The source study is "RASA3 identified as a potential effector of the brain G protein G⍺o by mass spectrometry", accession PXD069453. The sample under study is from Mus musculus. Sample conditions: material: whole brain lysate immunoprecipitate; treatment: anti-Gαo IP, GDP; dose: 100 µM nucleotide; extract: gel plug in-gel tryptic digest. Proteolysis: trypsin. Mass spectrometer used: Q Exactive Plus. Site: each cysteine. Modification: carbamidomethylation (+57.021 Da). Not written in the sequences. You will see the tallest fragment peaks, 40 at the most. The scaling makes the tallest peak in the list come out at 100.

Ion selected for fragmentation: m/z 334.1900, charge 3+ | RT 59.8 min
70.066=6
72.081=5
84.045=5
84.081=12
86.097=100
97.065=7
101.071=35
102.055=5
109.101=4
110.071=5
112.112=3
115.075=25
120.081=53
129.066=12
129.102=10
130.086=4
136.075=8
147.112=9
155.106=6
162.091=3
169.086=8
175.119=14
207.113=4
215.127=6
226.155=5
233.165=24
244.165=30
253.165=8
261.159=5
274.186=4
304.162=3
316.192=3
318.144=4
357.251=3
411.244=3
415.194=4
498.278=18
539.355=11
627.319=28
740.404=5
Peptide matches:
1. IFLESHVR [99%]
Modifications: none
Elemental formula: C46H73N13O12
Monoisotopic mass: 999.5502 Da
Matched intensity: 54%
Bond coverage: 6 of 7
Protein match: Cullin-2 (Cul2, Q9D4H8)
Observed mass: 999.548 Da
Order not shown by the fragments: I1-F2
Explained peaks:
| m/z | ion |
|---|---|
| 72.08 | imm V |
| 84.05 | imm E-H2O |
| 86.10 | imm L/I |
| 102.06 | imm E |
| 110.07 | imm H |
| 120.08 | imm F |
| 175.12 | y1 |
| 233.17 | a2 |
| 261.16 | b2 |
| 274.19 | y2 |
| 411.24 | y3 |
| 498.28 | y4 |
| 627.32 | y5 |
| 740.40 | y6 |